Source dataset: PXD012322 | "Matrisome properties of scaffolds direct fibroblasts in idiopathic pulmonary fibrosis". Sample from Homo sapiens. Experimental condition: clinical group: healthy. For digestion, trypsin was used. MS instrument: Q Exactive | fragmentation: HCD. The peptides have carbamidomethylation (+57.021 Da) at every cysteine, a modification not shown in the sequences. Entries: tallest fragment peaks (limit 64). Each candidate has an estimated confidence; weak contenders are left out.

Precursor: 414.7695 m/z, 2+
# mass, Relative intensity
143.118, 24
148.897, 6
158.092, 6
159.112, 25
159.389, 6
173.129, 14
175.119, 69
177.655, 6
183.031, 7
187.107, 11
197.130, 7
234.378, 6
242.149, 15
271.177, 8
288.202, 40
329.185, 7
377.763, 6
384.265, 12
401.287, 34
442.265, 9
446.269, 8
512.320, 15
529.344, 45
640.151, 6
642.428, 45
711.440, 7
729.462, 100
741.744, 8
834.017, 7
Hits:
1) VSLQLLR (prob. 0.99)
Mods: none
Formula: C37H69N11O10
Monoisotopic mass: 827.5229 Da
Share of listed intensity explained: 75%
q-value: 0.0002
Measured neutral mass: 827.524 Da
Peak identities: 158.09 = y1-17, 159.11 = a2, 175.12 = y1, 187.11 = b2, 242.15 = int. LQ, 271.18 = y2-17, 288.20 = y2, 401.29 = y3, 442.27 = int. SLQL, 512.32 = y4-17, 529.34 = y4, 642.43 = y5, 729.46 = y6